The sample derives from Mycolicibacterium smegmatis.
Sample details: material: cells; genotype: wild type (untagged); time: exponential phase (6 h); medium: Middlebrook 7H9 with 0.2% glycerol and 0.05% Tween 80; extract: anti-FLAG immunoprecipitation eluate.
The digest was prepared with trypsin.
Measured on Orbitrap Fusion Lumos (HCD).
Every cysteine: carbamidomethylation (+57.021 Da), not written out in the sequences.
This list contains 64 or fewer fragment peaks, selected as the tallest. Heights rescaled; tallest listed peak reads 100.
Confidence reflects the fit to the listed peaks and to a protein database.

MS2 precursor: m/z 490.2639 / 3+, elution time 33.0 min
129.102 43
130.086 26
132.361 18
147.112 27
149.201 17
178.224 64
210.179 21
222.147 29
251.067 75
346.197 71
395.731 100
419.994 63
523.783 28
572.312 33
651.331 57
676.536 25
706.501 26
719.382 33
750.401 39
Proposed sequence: TRKGEFVDLFEK
Estimated confidence: 90%
Alternatives: -
Calculated mass: 1467.7722 Da
Error: -1.6 ppm
Protein's organism: Mycolicibacterium smegmatis
Observed mass: 1467.770 Da
Matched peaks: {"y1": 147.112, "y5": 651.331, "y6": 750.401, "b5": 572.312, "b6": 719.382, "b9 2+": 523.783, "y1-H2O": 129.102, "y1-NH3": 130.086}